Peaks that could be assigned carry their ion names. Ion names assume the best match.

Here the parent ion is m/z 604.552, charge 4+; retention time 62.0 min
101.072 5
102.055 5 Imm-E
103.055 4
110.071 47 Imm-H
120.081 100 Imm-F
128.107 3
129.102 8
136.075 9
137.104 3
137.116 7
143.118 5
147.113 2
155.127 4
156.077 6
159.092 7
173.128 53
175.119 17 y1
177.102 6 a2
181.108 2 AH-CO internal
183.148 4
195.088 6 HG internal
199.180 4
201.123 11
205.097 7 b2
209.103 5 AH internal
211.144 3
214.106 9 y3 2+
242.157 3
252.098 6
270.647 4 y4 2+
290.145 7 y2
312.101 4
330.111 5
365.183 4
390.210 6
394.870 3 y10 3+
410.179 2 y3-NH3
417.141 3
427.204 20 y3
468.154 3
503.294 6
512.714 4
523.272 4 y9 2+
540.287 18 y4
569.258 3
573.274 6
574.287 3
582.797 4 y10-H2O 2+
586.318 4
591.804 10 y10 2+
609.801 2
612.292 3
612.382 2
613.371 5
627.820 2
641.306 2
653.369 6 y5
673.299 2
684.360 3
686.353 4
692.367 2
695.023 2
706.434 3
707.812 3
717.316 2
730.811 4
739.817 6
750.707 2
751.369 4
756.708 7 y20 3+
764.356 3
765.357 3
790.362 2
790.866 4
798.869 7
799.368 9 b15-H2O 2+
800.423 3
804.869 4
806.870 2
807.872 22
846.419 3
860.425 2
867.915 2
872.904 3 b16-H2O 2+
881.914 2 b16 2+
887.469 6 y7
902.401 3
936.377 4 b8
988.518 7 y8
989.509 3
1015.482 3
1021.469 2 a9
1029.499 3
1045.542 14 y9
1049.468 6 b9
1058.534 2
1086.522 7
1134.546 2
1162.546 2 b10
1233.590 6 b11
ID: FGEMERDALLAHGTSFLLHDR (very strong)
Modified residues: none
Calculated monoisotopic mass: 2414.1801 Da
Backbone bonds with an ion: 14 of 20
Observed mass: 2414.179 Da
Order not fixed by the main ion series: E3-A8, S15-F16

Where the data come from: The sample was sourced from Homo sapiens. The sample: strain: HEK293T; material: nuclear extract pull-down; extract: mononucleosome pull-down, in-gel digest; bait: H2AK119ub1 mononucleosome and unmodified H2A mononucleosome mixed. The sample was digested using trypsin. Instrument = Q Exactive; fragmentation = HCD.